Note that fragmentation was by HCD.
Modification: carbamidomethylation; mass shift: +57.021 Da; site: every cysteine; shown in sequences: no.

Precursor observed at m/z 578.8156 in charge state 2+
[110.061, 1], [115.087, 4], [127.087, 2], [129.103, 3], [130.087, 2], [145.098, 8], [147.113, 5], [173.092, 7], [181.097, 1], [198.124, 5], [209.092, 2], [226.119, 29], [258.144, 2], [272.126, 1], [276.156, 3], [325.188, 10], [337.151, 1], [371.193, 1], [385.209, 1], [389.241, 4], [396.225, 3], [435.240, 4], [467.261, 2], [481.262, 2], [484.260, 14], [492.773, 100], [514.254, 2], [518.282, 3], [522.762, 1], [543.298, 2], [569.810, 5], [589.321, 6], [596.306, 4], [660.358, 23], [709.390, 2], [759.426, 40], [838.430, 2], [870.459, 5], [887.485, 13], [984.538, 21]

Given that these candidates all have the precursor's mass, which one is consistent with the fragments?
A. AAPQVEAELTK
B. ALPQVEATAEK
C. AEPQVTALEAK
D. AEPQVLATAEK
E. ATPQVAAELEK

Candidate E: ATPQVAAELEK. The b and y ion matches total 4 for A, 4 for B, 2 for C, 4 for D and 12 for E.

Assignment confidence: 0.99
What each peak is: 147.113 (y1), 276.156 (y2), 389.241 (y3), 518.282 (y4), 589.321 (y5), 660.358 (y6), 759.426 (y7), 887.485 (y8), 984.538 (y9), 492.773 (y9^2), 543.298 (y10^2), 173.092 (b2), 129.103 (y1-H2O), 130.087 (y1-NH3), 258.144 (y2-H2O), 870.459 (y8-NH3), 435.240 (y8-H2O^2), 484.260 (y9-NH3^2), 145.098 (a2), 569.810 (p-H2O^2), 198.124 (internal PQ-CO), 226.119 (internal PQ), 272.126 (internal AAE), 325.188 (internal PQV), 371.193 (internal VAAE), 385.209 (internal AAEL), 396.225 (internal PQVA), 467.261 (internal PQVAA), 596.306 (internal PQVAAE)